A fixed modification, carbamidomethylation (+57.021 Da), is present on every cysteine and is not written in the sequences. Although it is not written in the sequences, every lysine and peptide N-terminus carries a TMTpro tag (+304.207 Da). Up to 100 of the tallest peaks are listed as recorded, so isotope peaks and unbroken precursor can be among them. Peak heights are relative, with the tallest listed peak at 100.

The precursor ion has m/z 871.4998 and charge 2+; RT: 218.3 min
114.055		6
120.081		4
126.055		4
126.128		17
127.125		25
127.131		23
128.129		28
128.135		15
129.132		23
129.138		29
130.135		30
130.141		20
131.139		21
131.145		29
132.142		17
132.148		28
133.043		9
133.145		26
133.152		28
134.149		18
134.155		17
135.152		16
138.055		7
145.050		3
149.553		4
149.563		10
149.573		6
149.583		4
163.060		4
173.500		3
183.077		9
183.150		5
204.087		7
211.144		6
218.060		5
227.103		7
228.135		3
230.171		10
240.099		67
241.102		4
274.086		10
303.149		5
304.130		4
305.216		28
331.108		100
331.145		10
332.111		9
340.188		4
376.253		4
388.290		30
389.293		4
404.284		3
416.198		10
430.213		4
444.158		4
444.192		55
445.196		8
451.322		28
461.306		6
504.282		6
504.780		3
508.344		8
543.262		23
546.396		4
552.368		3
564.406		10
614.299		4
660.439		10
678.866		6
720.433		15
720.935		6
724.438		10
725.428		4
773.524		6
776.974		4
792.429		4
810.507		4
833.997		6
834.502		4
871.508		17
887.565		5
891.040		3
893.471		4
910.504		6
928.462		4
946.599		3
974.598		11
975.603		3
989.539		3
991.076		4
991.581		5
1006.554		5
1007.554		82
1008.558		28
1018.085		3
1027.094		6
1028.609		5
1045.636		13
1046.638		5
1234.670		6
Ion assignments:
* 451.322 = y1 +K
* 508.344 = y2 +G
* 376.253 = b1 +A
* 792.429 = b4 +TWE
* 893.471 = b5 +T
* 1006.554 = b6 +I
* 1234.670 = b8 +LD
* 871.508 = prec^2+
* 305.216 = intact tag
* 126.128 = tag reporter
* 127.125 = tag reporter
* 127.131 = tag reporter
* 128.129 = tag reporter
* 128.135 = tag reporter
* 129.132 = tag reporter
* 129.138 = tag reporter
* 130.135 = tag reporter
* 130.141 = tag reporter
* 131.139 = tag reporter
* 131.145 = tag reporter
* 132.142 = tag reporter
* 132.148 = tag reporter
* 133.145 = tag reporter
* 133.152 = tag reporter
* 134.149 = tag reporter
* 134.155 = tag reporter
* 135.152 = tag reporter
Top candidate: ATWETILDGK [0.90]
Mods: only the fixed ones; Error: -3.3 ppm; Explained intensity: 40%; Cleavages seen: 6 of 9; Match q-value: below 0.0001; Protein: Polycomb protein Suz12 (Suz12, Q80U70); Taxon: Mus musculus; Precursor neutral mass: 1740.985 Da; Residues whose order the peaks leave open: T2-E4, L7-D8

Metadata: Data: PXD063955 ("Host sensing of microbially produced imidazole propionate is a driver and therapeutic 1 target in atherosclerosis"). The biological material was derived from Mus musculus. The digesting enzyme was trypsin. Mass spectrometer: Orbitrap Fusion. Fragmentation method: HCD.